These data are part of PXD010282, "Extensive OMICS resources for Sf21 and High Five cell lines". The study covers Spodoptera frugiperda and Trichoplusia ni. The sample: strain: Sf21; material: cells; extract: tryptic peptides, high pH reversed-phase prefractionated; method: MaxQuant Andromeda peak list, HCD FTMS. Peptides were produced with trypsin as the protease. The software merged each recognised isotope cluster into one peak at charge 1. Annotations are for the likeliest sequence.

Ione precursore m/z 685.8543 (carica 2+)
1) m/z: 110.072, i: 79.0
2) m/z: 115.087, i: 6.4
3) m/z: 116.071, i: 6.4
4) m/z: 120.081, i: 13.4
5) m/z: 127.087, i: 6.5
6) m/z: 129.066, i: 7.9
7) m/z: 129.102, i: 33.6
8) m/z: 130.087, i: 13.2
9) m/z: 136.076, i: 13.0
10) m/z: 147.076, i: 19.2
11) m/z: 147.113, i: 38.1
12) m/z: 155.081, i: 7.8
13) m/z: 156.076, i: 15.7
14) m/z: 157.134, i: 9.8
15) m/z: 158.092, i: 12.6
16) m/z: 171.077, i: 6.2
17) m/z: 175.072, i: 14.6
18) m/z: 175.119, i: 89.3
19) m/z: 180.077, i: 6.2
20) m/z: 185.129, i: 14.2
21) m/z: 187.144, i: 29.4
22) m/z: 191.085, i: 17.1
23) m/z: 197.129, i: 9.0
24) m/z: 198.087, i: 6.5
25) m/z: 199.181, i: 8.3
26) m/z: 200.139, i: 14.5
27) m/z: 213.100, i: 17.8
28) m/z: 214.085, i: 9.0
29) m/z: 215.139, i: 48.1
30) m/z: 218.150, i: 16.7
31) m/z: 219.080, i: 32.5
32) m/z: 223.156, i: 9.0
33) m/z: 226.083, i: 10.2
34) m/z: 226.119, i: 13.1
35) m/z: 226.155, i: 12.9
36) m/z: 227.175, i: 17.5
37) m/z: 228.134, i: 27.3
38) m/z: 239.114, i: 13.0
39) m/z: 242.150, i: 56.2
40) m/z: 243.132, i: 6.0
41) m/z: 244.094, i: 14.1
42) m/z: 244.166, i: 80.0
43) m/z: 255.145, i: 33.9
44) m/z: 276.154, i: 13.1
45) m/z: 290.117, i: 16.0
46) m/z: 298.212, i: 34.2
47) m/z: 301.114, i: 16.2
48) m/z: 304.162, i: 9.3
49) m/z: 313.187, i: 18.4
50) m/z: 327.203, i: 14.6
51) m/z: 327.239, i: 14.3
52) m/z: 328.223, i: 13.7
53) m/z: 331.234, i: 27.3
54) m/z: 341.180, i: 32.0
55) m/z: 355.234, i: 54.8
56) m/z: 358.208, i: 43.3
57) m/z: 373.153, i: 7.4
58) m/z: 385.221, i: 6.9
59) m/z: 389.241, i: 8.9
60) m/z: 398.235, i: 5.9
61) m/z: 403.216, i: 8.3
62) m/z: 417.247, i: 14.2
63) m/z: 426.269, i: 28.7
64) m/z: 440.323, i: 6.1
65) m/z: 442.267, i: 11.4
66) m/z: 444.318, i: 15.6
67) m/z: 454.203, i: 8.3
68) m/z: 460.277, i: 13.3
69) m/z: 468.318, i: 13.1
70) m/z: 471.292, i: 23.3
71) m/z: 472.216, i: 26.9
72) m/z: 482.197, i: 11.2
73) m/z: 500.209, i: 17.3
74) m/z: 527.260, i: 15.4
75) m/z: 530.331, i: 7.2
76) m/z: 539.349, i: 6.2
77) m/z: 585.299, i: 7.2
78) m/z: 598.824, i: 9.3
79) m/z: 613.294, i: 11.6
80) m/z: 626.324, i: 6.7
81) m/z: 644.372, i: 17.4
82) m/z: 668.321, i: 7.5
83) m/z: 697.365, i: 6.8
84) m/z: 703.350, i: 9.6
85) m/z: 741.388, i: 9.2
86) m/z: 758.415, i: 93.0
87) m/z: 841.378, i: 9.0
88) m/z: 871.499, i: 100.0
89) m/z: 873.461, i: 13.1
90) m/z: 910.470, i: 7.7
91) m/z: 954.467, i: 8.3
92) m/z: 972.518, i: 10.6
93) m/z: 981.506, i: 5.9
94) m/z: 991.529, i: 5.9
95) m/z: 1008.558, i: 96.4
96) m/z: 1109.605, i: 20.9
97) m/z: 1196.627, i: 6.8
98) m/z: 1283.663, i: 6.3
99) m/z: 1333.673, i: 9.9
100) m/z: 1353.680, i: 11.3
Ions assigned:
y(7) 871.499
y(8) 1008.558
y(6) 758.415
y(1) 175.119
imm H 110.072
a(5) 472.216
y(9) 1109.605
a(2) 147.076
y(5) 644.372
b(5) 500.209
b(2) 175.072
y(3) 417.247
b(3)-H2O 244.094
y(1)-NH3 158.092
b(6) 613.294
b(5)-H2O 482.197
y(2) 304.162
y(10)^2 598.824
y(6)-NH3 741.388
b(8) 841.378
b(9) 954.467
y(4) 530.331
a(6) 585.299
y(10) 1196.627
y(11) 1283.663
y(8)-NH3 991.529
Proposed peptide: SSSTHLNNILER (prob. 0.99)
Modified residues: none
Theoretical neutral mass: 1369.6950 Da
Intensity explained: 36%
Bonds covered: 11 of 11
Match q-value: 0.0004
Precursor neutral mass: 1369.694 Da
Order not fixed by the main ion series: none